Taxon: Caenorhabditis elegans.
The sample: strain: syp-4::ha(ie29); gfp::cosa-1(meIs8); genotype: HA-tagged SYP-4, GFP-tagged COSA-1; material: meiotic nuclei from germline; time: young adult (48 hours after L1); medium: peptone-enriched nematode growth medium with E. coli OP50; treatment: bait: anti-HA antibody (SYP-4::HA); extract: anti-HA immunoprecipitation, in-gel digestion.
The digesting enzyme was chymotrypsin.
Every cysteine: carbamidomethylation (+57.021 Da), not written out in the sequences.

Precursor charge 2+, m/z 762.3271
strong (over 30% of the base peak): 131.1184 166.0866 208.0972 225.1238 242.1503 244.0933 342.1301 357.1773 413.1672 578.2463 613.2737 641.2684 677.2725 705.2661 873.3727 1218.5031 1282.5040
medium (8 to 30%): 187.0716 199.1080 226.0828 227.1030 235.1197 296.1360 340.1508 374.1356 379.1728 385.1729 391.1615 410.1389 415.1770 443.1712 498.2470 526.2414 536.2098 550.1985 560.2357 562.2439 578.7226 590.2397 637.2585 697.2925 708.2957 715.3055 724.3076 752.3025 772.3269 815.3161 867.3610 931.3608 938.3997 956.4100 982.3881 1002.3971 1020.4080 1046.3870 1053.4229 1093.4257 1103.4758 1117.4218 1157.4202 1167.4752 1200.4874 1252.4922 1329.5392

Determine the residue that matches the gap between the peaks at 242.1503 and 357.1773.
The difference is 115.0270, which corresponds to aspartate (D), residue mass 115.0269.

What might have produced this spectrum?
LQDFM[Oxidation]TGHPEDAF
Posterior probability: 99%
Competing matches: none found

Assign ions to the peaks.
ion	m/z
y1	166.0866
b2-NH3	225.1238
b2	242.1503
int TGH	296.1360
b3-NH3	340.1508
int PED	342.1301
b3	357.1773
int QDF	391.1615
int DFM[Oxidation]	410.1389
int PEDA	413.1672
int M[Oxidation]TGH	443.1712
y5-H2O	560.2357
y5	578.2463
y6-H2O	697.2925
y6	715.3055
y7	772.3269
y8	873.3727
y9-CH4SO	956.4100
y9-H2O	1002.3971
y9	1020.4080
y10-CH4SO	1103.4758
y10	1167.4752
y11-CH4SO	1218.5031
y11	1282.5040

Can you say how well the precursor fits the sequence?
That is an error of -0.1 ppm, since the calculated m/z is 762.3272.

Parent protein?
NADP-dependent oxidoreductase domain-containing protein (C07D8.6, P91020), residues 300 to 312.

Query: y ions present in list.
y1, y5, y6, y7, y8, y9, y10 and y11.